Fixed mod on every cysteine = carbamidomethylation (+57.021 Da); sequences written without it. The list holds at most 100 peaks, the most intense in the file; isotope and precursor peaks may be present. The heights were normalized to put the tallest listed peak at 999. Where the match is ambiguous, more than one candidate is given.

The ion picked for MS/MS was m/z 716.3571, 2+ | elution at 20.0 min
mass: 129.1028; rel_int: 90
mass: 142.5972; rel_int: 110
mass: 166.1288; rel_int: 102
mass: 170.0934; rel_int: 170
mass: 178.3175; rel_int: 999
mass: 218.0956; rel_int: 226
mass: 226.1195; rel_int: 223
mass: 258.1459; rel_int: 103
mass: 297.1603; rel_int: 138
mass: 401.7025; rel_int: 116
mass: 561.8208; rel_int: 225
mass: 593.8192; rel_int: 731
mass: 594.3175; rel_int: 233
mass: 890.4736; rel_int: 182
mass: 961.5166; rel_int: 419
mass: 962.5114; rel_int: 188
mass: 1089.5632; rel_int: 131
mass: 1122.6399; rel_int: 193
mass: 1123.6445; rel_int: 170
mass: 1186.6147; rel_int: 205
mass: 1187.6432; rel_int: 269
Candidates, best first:
1. NMPQADAM[Oxidation]VLVAR [highly likely]
Mods: oxidation on M8 | Molecular formula: C59H102N18O19S2 | Theoretical neutral mass: 1430.7010 Da | Precursor mass error: -0.9 ppm | Observed mass: 1430.700 Da | Order not shown by the fragments: N1-M2, D6-R13
Ions assigned:
218.0956 a2
226.1195 internal PQ
593.8192 y11 2+
594.3175 y11 2+ isotope
890.4736 y8
961.5166 y9
962.5114 y9 isotope
1089.5632 y10
1186.6147 y11

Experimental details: Biological source: Homo sapiens. Conditions of this sample: strain: HepG2; material: cell lysate; extract: biotinylated RNA probe streptavidin pull-down; fraction: gel band 05. Enzyme used for proteolysis: trypsin. The data come from Orbitrap Fusion Lumos.